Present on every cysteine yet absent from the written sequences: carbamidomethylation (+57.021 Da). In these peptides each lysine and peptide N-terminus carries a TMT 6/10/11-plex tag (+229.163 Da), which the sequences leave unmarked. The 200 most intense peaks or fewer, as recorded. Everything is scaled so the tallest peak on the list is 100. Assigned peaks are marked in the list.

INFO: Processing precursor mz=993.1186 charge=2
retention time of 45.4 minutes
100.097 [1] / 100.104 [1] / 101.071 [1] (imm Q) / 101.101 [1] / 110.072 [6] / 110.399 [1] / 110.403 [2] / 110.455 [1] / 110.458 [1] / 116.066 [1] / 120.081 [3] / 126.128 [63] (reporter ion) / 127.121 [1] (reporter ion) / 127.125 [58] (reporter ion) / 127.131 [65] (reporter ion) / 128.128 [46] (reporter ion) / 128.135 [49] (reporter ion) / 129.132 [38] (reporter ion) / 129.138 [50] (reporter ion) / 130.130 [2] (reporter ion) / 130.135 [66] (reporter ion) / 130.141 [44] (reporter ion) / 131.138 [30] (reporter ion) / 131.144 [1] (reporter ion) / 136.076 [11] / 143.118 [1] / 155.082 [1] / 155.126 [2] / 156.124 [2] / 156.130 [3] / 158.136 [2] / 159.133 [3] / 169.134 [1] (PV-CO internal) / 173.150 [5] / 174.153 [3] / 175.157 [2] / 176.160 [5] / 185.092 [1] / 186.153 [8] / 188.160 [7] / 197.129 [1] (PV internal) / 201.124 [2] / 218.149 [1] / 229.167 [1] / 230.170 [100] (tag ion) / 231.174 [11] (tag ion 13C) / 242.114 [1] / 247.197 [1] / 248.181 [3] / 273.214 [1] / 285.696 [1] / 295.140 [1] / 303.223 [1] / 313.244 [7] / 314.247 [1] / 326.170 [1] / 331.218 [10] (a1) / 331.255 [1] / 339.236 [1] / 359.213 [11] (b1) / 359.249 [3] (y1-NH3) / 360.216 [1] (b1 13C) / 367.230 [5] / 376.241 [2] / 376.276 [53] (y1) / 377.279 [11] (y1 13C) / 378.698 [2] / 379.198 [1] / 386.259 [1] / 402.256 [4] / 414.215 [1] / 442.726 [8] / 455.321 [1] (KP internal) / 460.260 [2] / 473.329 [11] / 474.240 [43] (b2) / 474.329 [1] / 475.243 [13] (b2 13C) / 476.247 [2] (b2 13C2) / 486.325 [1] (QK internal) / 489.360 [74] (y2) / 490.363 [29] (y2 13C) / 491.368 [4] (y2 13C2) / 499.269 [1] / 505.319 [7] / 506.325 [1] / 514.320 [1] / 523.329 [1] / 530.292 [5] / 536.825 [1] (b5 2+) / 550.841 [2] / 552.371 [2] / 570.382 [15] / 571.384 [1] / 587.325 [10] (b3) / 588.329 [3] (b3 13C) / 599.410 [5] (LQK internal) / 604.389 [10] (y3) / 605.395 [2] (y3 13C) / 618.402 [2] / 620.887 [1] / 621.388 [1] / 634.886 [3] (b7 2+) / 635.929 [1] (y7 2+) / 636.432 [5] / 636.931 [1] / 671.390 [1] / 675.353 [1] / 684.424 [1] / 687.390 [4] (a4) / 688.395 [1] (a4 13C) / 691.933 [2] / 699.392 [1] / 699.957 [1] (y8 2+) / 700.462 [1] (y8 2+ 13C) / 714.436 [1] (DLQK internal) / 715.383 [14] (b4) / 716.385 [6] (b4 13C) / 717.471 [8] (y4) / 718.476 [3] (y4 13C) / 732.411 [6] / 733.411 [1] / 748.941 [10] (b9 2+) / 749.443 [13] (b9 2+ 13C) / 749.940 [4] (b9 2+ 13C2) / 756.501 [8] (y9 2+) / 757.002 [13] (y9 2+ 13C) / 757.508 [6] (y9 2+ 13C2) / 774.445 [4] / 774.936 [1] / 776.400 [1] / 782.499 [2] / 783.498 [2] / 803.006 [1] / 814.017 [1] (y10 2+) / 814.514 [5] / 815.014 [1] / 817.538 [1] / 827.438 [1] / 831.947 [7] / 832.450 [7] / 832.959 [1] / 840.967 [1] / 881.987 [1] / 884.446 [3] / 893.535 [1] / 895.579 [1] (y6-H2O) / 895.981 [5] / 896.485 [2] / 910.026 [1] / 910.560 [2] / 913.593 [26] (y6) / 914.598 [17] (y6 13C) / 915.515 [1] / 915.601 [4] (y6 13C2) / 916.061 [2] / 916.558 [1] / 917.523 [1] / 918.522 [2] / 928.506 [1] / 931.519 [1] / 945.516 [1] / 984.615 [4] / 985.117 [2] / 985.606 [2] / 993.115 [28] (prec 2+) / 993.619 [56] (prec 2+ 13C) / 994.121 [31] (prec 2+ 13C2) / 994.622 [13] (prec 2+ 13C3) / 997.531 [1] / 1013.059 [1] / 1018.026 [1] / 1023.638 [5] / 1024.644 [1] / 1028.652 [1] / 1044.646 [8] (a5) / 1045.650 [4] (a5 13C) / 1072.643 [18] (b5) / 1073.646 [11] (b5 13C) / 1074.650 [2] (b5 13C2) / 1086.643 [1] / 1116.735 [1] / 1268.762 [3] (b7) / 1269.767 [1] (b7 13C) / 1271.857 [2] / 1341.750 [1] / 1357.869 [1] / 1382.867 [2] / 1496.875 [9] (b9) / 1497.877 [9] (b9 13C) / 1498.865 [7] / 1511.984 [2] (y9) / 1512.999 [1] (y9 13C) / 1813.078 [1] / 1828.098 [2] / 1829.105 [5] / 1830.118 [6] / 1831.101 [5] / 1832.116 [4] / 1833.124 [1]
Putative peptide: EDLQKPVLDLK
Certainty: 0.99
Modifications: only the fixed ones | Mass error: +2.5 ppm | Intensity explained: 80% | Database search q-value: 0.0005 | Protein: Titin (Ttn, A2ASS6) | Order not shown by the fragments: P6-V7

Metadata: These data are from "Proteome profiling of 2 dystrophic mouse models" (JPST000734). Sampled organism(s): Mus musculus. Conditions of this sample: strain: C57BL/6 background; material: tibialis anterior muscle; health: mixed: healthy and Duchenne muscular dystrophy models; time: 80 weeks of age; multiplexed genotypes: wild type, mdx, mdx52 (3 mice each); fraction: IEF fraction 48. Proteins were proteolysed with trypsin. Which instrument and fragmentation? Q Exactive and HCD.